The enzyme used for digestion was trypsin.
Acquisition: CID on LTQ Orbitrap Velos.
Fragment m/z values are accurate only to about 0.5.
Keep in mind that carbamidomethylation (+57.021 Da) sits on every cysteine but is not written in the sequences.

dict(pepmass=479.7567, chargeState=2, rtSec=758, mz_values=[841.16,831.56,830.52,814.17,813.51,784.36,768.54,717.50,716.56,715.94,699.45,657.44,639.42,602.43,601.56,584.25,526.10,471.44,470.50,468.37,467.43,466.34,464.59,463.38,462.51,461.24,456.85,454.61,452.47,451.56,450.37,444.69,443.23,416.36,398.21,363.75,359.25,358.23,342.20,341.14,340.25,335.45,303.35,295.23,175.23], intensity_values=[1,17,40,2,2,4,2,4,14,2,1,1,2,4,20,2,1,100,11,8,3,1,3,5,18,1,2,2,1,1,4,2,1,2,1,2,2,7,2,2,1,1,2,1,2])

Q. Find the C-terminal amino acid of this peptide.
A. Arginine, written R.

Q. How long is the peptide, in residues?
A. Peptide length = 8 residues.

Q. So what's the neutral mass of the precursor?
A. First m/z − 1.00728, then × 2: 957.499 Da.

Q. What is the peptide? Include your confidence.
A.
1. KNDGQLQR | high

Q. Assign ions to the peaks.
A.
y1	175.23
y2	303.35
y5	601.56
y6	716.56
y7	830.52
b3	358.23
b7	784.36
parent-H2O++	470.50
b3 isotope	359.25
y5 isotope	602.43
y6 isotope	717.50
y7 isotope	831.56

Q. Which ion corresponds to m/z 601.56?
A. Peak at m/z 601.56, assigned y5: the last 5 residues (GQLQR), charge 1+.